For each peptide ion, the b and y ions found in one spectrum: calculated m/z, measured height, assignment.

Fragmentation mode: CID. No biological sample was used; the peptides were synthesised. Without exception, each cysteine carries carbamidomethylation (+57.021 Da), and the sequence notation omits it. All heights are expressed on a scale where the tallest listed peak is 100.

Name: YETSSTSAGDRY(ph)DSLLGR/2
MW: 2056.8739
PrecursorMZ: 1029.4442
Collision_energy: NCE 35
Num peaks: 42
293.113 2 b(2)
345.224 9 y(3)
394.161 2 b(3)
458.309 3 y(4)
481.193 7 b(4)
545.341 100 y(5)
578.249 3 b(11)²⁺
587.766 5 y(9)²⁺
616.277 2 y(10)²⁺
651.796 3 y(11)²⁺
660.367 7 y(6)
669.273 5 b(6)
695.312 14 y(12)²⁺
745.835 21 y(13)²⁺
756.305 11 b(7)
757.278 7 b(13)²⁺
789.351 13 y(14)²⁺
800.794 10 b(14)²⁺
827.342 14 b(8)
832.867 21 y(15)²⁺
857.336 8 b(15)²⁺
883.391 61 y(16)²⁺
884.363 37 b(9)
903.397 13 y(7)
913.878 15 b(16)²⁺
942.388 12 b(17)²⁺
947.913 21 y(17)²⁺
999.390 37 b(10)
1059.498 87 y(8)
1174.525 7 y(9)
1231.547 11 y(10)
1302.584 5 y(11)
1389.616 10 y(12)
1398.521 8 b(12)
1490.664 4 y(13)
1513.548 58 b(13)
1577.696 5 y(14)
1600.580 5 b(14)
1713.664 4 b(15)
1765.775 1 y(16)
1826.748 14 b(16)
1883.770 12 b(17)

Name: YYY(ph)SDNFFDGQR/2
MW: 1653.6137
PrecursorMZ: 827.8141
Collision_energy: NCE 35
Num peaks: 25
303.178 3 y(2)
327.134 22 b(2)
360.199 55 y(3)
385.185 3 y(6)²⁺
442.206 3 y(7)²⁺
475.226 37 y(4)
543.236 2 y(9)²⁺
570.164 59 b(3)
622.294 100 y(5)
657.196 21 b(4)
664.751 26 y(10)²⁺
746.282 41 y(11)²⁺
769.363 62 y(6)
772.223 34 b(5)
883.406 36 y(7)
886.266 17 b(6)
998.433 38 y(8)
1033.334 28 b(7)
1085.465 96 y(9)
1180.402 12 b(8)
1295.429 28 b(9)
1328.494 91 y(10)
1352.451 4 b(10)
1480.509 10 b(11)
1491.558 2 y(11)

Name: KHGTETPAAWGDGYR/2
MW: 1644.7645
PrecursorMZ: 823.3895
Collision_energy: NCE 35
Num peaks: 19
266.161 1 b(2)
395.204 16 y(3)
510.231 1 y(4)
553.273 2 b(5)
567.252 4 y(5)
568.778 1 b(11)²⁺
654.321 3 b(6)
751.373 5 b(7)
753.331 4 y(6)
759.342 100 y(14)²⁺
893.448 2 b(9)
992.458 13 y(9)
1079.527 3 b(10)
1093.506 7 y(10)
1222.549 3 y(11)
1251.575 10 b(12)
1323.596 2 y(12)
1380.618 15 y(13)
1471.660 1 b(14)

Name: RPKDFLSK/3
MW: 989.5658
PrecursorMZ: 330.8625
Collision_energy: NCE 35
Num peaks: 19
147.113 11 y(1)
174.118 2 y(3)²⁺
191.632 1 b(3)²⁺
234.145 34 y(2)
247.652 12 y(4)²⁺
249.145 77 b(4)²⁺
254.161 100 b(2)
305.166 13 y(5)²⁺
322.679 28 b(5)²⁺
347.229 47 y(3)
369.213 54 y(6)²⁺
379.221 8 b(6)²⁺
382.256 43 b(3)
417.740 7 y(7)²⁺
422.737 23 b(7)²⁺
494.297 41 y(4)
497.283 14 b(4)
609.324 24 y(5)
644.352 1 b(5)

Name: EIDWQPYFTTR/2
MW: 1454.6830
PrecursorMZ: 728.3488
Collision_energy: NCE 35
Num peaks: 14
358.161 2 b(3)
377.214 10 y(3)
524.283 6 y(4)
544.240 6 b(4)
549.772 2 y(8)²⁺
607.285 2 y(9)²⁺
672.299 21 b(5)
687.346 3 y(5)
784.399 100 y(6)
912.457 29 y(7)
932.415 3 b(7)
1079.483 5 b(8)
1098.537 5 y(8)
1213.564 8 y(9)

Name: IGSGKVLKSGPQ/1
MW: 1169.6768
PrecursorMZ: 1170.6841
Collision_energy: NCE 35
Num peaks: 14
443.261 10 b(5)
516.278 30 y(5)
542.330 25 b(6)
629.362 35 y(6)
655.414 96 b(7)
728.430 13 y(7)
783.509 62 b(8)
856.525 4 y(8)
870.541 38 b(9)
913.547 12 y(9)
927.562 100 b(10)
1000.579 20 y(10)
1024.615 21 b(11)
1057.600 6 y(11)

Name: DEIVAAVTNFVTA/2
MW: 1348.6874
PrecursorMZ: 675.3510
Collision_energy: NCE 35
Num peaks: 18
245.077 4 b(2)
358.161 4 b(3)
437.239 1 y(4)
457.229 5 b(4)
528.266 12 b(5)
551.282 13 y(5)
599.304 56 b(6)
652.330 100 y(6)
698.372 67 b(7)
751.398 39 y(7)
799.420 10 b(8)
822.436 9 y(8)
893.473 13 y(9)
913.463 4 b(9)
992.541 4 y(10)
1060.531 4 b(10)
1159.599 20 b(11)
1234.668 3 y(12)

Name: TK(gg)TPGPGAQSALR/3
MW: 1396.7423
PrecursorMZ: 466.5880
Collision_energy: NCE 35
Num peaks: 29
175.119 6 y(1)
271.650 1 b(4)²⁺
288.203 20 y(2)
300.161 3 b(5)²⁺
323.188 7 y(6)²⁺
344.193 44 b(2)
348.687 10 b(6)²⁺
351.698 1 y(7)²⁺
359.240 33 y(3)
377.198 34 b(7)²⁺
400.225 29 y(8)²⁺
412.717 100 b(8)²⁺
428.735 12 y(9)²⁺
445.241 26 b(3)
446.272 84 y(4)
477.262 46 y(10)²⁺
520.262 20 b(10)²⁺
527.786 39 y(11)²⁺
542.293 2 b(4)
555.781 6 b(11)²⁺
574.331 54 y(5)
599.315 30 b(5)
612.323 9 b(12)²⁺
645.368 11 y(6)
648.855 1 y(12)²⁺
696.367 1 b(6)
702.389 12 y(7)
753.389 10 b(7)
824.426 8 b(8)

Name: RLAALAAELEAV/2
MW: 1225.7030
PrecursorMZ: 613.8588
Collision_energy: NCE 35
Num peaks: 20
189.123 4 y(2)
318.166 3 y(3)
341.230 2 b(3)
398.737 4 b(8)²⁺
412.267 2 b(4)
431.250 5 y(4)
455.279 12 b(9)²⁺
519.801 70 b(10)²⁺
525.351 8 b(5)
555.319 100 b(11)²⁺
560.293 7 y(5)
596.388 12 b(6)
631.330 4 y(6)
667.425 12 b(7)
702.367 4 y(7)
796.468 19 b(8)
815.451 2 y(8)
909.552 14 b(9)
1038.594 23 b(10)
1109.631 5 b(11)